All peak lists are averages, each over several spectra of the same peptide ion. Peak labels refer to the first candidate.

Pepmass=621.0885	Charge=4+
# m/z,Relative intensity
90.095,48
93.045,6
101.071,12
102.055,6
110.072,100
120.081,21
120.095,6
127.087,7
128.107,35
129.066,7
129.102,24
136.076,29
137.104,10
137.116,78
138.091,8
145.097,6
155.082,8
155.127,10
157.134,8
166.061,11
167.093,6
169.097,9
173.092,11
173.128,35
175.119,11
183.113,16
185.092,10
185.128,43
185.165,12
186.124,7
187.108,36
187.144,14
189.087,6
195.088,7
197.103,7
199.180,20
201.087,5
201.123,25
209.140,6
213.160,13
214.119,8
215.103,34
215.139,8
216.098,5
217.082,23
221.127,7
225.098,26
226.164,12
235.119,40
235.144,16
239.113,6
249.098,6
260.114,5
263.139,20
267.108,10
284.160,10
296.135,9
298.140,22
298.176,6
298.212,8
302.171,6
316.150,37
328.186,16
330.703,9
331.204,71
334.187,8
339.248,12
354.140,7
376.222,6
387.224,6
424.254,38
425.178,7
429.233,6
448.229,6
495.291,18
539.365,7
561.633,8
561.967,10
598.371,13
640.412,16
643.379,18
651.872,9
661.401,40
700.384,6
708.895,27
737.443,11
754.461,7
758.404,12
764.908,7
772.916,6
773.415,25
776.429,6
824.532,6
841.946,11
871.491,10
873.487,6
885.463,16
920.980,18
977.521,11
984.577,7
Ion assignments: {"y1 +R[+10.0083]": 185.128, "y4 +PAA": 424.254, "y6 +AR[+10.0083]": 661.401, "y6^2+": 331.204, "y7 +D": 776.429, "y12^2+": 651.872, "y13^2+ +N": 708.895, "y14^2+ +E": 773.415, "y15^2+ +H": 841.946, "y15^3+": 561.633, "y16^2+ +S": 885.463, "y17^2+ +A": 920.980, "y18^2+ +L": 977.521, "b2 +VT": 201.123, "b3 +D": 316.150, "y9-H2O": 984.577, "y13-NH3^2+": 700.384, "y14-NH3^2+": 764.908, "b2-H2O": 183.113, "b3-H2O": 298.140, "a2": 173.128, "internal ASH": 296.135, "internal LLA": 298.212, "internal DVL": 328.186, "internal SHE": 354.140, "internal ASHE": 425.178, "internal TDVL": 429.233, "immonium Q": 101.071, "immonium E": 102.055, "immonium H": 110.072, "y15^3+ isotope": 561.967}
Sequence: VTDVLLASHENTAQIIDAR[+10.0083]PAAR[+10.0083] [confident, 99%]
Modified residues: a heavy SILAC label on R19 and a heavy SILAC label on R23 | Molecular formula: C93[13C]12H177N25[15N]8O35 | Calculated monoisotopic mass: 2480.3250 Da | Matched intensity: 42% | Bonds covered: 13 of 22 | From protein: 3-mercaptopyruvate sulfurtransferase (sseA, P31142) | Position in protein: 157-179 | Order taken from the database: V1-T2, V4-L5, T12-I16, A18-R19, P20-A22

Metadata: The sample analysed here came from Escherichia coli. Fragmentation was done with HCD.